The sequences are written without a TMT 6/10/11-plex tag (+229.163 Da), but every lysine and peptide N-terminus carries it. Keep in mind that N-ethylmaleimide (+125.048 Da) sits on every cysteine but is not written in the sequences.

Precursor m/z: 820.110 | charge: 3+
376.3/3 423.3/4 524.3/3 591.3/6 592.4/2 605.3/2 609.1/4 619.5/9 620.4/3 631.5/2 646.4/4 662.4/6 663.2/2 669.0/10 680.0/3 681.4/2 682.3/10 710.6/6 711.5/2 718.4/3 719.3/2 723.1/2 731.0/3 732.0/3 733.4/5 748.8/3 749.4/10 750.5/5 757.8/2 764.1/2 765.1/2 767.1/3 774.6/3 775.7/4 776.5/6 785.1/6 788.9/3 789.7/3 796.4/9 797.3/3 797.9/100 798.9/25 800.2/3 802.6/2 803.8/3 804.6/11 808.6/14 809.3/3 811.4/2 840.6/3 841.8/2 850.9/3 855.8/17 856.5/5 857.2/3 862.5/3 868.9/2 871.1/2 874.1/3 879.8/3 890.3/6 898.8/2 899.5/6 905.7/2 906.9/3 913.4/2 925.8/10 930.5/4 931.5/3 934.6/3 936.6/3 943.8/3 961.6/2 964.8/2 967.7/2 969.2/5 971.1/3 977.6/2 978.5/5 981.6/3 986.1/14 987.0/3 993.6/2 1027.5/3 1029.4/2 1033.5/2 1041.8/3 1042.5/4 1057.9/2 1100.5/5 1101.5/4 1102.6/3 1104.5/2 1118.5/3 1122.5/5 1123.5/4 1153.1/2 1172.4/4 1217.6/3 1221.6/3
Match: DYPLPDVAHVT[Formyl]MLSASQK - fairly high, 90%
Calculated mass: 2457.2979 Da
Share of listed intensity explained: 23%
Bond coverage: 13 of 17
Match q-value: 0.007
Observed mass: 2457.308 Da
Order not fixed by the main ion series: D1-P3, P5-D6, S16-Q17
Ion assignments: 376.3 -> y1, 591.3 -> y3, 592.4 -> y3 M+1, 605.3 -> b3, 619.5 -> b9^2, 662.4 -> y4, 663.2 -> y4 M+1, 669.0 -> b10^2, 718.4 -> b4, 749.4 -> y5, 750.5 -> y5 M+1, 855.8 -> b13^2, 862.5 -> y6, 925.8 -> b15-H2O^2 or b15-NH3^2, 930.5 -> b6, 993.6 -> y7, 1029.4 -> b7, 1100.5 -> b8, 1101.5 -> b8 M+1, 1104.5 -> y8-H2O, 1122.5 -> y8, 1123.5 -> y8 M+1, 1221.6 -> y9

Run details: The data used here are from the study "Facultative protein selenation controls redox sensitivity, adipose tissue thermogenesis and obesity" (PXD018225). Origin (species): Mus musculus. The sample was digested using trypsin. The instrument in this experiment was LTQ Orbitrap Velos; ions were fragmented by CID. The fragment scans are low resolution (about ±0.5 m/z).